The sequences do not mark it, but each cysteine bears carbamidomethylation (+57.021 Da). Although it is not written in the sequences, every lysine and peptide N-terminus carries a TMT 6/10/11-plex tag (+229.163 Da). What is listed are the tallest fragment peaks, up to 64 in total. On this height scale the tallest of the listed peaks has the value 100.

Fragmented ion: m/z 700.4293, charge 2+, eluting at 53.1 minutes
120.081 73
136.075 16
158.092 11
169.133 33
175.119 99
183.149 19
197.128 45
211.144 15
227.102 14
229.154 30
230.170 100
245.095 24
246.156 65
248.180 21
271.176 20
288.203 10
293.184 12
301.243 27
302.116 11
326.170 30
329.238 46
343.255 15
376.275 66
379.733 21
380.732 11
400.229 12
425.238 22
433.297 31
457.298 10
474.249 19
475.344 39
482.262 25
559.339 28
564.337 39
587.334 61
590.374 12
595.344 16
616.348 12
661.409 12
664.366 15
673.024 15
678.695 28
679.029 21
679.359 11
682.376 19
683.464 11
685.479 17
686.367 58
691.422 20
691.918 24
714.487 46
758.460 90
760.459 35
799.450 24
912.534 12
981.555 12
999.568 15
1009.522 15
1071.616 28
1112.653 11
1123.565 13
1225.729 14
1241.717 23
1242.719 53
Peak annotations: 175.119 (y1+); 288.203 (y2+); 714.487 (y6+); 1071.616 (y9+); 329.238 (b1+); 457.298 (b2+); 686.367 (b4+); 799.450 (b5+); 912.534 (b6+); 999.568 (b7+); 1112.653 (b8+); 1225.729 (b9+); 158.092 (y1-NH3+); 271.176 (y2-NH3+); 981.555 (b7-H2O+); 301.243 (a1+); 691.422 (prec-H2O++); 691.918 (prec-NH3++); 230.170 (cleaved tag)
Ranking:
1. VQNDILSLLR (99%)
Mods: only the fixed ones
Mass error: +3.1 ppm
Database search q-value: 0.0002
Observed mass: 1398.844 Da
Stretches of unproven order: N3-D4

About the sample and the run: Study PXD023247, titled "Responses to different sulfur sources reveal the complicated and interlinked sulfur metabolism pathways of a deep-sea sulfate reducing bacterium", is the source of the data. Biological source: Oceanidesulfovibrio marinus. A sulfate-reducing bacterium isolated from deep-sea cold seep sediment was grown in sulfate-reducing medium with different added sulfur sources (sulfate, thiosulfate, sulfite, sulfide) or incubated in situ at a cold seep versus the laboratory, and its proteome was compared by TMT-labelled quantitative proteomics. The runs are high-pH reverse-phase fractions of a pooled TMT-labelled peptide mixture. Recorded for this sample: run type: fraction series; strain: CS1; material: cells. Protease: trypsin. Mass spectrometer Q Exactive Plus, fragmentation HCD.